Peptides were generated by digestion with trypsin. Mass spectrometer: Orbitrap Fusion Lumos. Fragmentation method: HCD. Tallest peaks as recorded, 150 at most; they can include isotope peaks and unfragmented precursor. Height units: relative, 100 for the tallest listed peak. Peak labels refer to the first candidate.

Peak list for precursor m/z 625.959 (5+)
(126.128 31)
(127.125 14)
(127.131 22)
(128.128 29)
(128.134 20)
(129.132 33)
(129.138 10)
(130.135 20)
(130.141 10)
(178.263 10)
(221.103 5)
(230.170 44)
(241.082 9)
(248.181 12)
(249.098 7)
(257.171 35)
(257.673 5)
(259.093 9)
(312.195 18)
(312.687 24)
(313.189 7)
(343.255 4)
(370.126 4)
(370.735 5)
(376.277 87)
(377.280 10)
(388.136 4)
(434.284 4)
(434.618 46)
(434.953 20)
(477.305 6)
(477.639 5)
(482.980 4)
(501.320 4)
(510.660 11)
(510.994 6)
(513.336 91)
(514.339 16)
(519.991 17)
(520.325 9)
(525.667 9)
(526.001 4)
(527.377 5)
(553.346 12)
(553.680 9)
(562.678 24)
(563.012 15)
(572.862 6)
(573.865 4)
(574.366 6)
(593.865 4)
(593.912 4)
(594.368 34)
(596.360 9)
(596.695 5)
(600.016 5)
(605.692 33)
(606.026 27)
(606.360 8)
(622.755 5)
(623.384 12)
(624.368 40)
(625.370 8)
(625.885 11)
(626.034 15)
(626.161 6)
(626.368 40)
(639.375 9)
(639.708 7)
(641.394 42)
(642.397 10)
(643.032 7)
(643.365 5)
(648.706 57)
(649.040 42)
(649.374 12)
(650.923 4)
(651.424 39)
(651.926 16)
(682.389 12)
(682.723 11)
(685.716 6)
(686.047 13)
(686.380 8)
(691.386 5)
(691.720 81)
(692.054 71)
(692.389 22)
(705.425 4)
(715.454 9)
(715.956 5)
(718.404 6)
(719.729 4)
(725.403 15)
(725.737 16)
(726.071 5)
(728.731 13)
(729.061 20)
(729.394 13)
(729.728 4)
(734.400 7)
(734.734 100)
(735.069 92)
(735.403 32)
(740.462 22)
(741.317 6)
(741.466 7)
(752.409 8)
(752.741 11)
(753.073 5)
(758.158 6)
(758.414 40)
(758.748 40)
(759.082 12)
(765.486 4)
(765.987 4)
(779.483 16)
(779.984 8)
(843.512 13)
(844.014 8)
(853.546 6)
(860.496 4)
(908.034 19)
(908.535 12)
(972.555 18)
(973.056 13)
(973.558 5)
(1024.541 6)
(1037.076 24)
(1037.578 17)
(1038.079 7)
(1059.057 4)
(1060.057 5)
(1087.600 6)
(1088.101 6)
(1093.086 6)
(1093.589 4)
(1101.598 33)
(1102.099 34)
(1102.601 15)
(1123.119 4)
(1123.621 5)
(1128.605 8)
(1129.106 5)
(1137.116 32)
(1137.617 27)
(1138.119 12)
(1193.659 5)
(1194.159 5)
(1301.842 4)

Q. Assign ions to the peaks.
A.
m/z 376.277: y1 +K(tmt)
m/z 513.336: y2 +H
m/z 257.171: y2++
m/z 641.394: y3 +Q
m/z 740.462: y4 +V
m/z 370.735: y4++
m/z 853.546: y5 +L
m/z 343.255: b1 +(tmt)-L
m/z 593.912: b4++ +K(tmt)K(tmt)E
m/z 1301.842: b5 +D
m/z 651.424: b5++
m/z 434.618: b5+++
m/z 715.454: b6++ +Q
m/z 477.305: b6+++
m/z 779.483: b7++ +Q
m/z 519.991: b7+++
m/z 843.512: b8++ +Q
m/z 562.678: b8+++
m/z 908.034: b9++ +E
m/z 605.692: b9+++
m/z 972.555: b10++ +E
m/z 648.706: b10+++
m/z 1037.076: b11++ +E
m/z 691.720: b11+++
m/z 1101.598: b12++ +E
m/z 734.734: b12+++
m/z 1137.116: b13++ +A
m/z 758.414: b13+++
m/z 1193.659: b14++ +L
m/z 623.384: y3-H2O
m/z 312.687: y3-NH3++
m/z 1093.086: b12-NH3++
m/z 1128.605: b13-NH3++
m/z 241.082: internal EE-H2O
m/z 259.093: internal EE
m/z 370.126: internal EEE-H2O
m/z 388.136: internal EEE
m/z 230.170: cleaved tag
m/z 126.128: reporter
m/z 127.125: reporter
m/z 127.131: reporter
m/z 128.128: reporter
m/z 128.134: reporter
m/z 129.132: reporter
m/z 129.138: reporter
m/z 130.135: reporter
m/z 130.141: reporter
m/z 257.673: y2++ isotope
m/z 313.189: y3-NH3++ isotope
m/z 377.280: y1 isotope
m/z 434.953: b5+++ isotope
m/z 477.639: b6+++ isotope
m/z 514.339: y2 isotope
m/z 520.325: b7+++ isotope
m/z 563.012: b8+++ isotope
m/z 606.026: b9+++ isotope
m/z 606.360: b9+++ 2nd isotope
m/z 642.397: y3 isotope
m/z 649.040: b10+++ isotope
m/z 649.374: b10+++ 2nd isotope
m/z 651.926: b5++ isotope
m/z 692.054: b11+++ isotope
m/z 692.389: b11+++ 2nd isotope
m/z 715.956: b6++ isotope
m/z 735.069: b12+++ isotope
m/z 735.403: b12+++ 2nd isotope
m/z 741.466: y4 isotope
m/z 758.748: b13+++ isotope
m/z 759.082: b13+++ 2nd isotope
m/z 779.984: b7++ isotope
m/z 844.014: b8++ isotope
m/z 908.535: b9++ isotope
m/z 973.056: b10++ isotope
m/z 973.558: b10++ 2nd isotope
m/z 1037.578: b11++ isotope
m/z 1038.079: b11++ 2nd isotope
m/z 1093.589: b12-NH3++ isotope
m/z 1102.099: b12++ isotope
m/z 1102.601: b12++ 2nd isotope
m/z 1129.106: b13-NH3++ isotope
m/z 1137.617: b13++ isotope
m/z 1138.119: b13++ 2nd isotope
m/z 1194.159: b14++ isotope

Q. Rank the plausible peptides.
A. (tmt)-LK(tmt)K(tmt)EDQQQEEEEALVQHK(tmt), 99%

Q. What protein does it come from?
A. WD repeat-containing protein 91 (Wdr91, A0A8C2MVL0), residues 209 to 226; the same sequence is also encoded elsewhere (other genes: 1).

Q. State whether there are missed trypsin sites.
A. 2, on the C-terminal side of K2 and K3.

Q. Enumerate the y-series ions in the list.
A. y1, y2, y3, y4 and y5.